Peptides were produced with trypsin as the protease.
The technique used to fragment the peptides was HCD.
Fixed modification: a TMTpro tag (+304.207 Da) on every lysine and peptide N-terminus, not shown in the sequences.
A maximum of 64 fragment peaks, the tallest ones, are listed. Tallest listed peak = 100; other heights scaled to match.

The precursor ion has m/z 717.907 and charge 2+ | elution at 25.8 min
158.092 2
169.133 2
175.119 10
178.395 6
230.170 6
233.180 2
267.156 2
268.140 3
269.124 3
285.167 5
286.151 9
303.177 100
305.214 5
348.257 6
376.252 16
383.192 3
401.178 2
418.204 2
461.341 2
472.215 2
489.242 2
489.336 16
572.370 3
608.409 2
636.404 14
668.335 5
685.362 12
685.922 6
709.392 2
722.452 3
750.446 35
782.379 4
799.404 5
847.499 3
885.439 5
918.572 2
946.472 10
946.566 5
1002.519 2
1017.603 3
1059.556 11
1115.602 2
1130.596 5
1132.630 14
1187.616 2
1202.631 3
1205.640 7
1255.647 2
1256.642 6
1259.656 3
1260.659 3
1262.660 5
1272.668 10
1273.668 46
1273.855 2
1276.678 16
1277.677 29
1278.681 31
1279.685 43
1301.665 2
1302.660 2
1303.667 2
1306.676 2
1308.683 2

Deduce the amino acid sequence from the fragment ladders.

From precursor m/z 717.907 and charge 2+, the neutral mass comes to 1433.799 Da.

Here is the y series, read from the C-terminus and starting from water plus a proton (19.018):
y1 175.119: +156.101 = R
y2 303.177: +128.058 = Q
y3 418.204: +115.027 = D
y4 489.242: +71.038 = A
y6 685.362: +196.120 = perhaps P + V (order unknown)
y7 799.404: +114.042 = N
y8 946.472: +147.068 = F
y9 1059.556: +113.084 = L/I
MH+ - last y ion: 375.25 = A with the terminal +304.21

b ions read from the N-terminal end; the starting point is a proton (1.007):
b1 376.252: +375.245 = A with the terminal +304.21
b2 489.336: +113.084 = L/I
b3 636.404: +147.068 = F
b4 750.446: +114.042 = N
b5 847.499: +97.053 = P
b6 946.566: +99.067 = V
b7 1017.603: +71.037 = A
b8 1132.630: +115.027 = D
How far from the last b ion to MH+ minus water? 284.17 = perhaps Q + R (order unknown)

With a calculated mass of 1433.795 Da, ALFNPVADQR is the matched peptide. The steps do not tell L from I, so the letters chosen there are not shown by the ladders.

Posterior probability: 0.99
Identified fragments: {"y1": 175.12, "y2": 303.18, "y3": 418.20, "y4": 489.24, "y6": 685.36, "y7": 799.40, "y8": 946.47, "y9": 1059.56, "b1": 376.25, "b2": 489.34, "b3": 636.40, "b4": 750.45, "b5": 847.50, "b6": 946.57, "b7": 1017.60, "b8": 1132.63, "y1-NH3": 158.09, "y2-H2O": 285.17, "y2-NH3": 286.15, "y3-NH3": 401.18, "y4-NH3": 472.22, "y6-NH3": 668.34, "y7-NH3": 782.38, "b8-NH3": 1115.60, "a1": 348.26, "a2": 461.34, "a3": 608.41, "a4": 722.45, "a6": 918.57, "p-NH3(2+)": 709.39, "int. PVAD": 383.19, "tag ion": 305.21}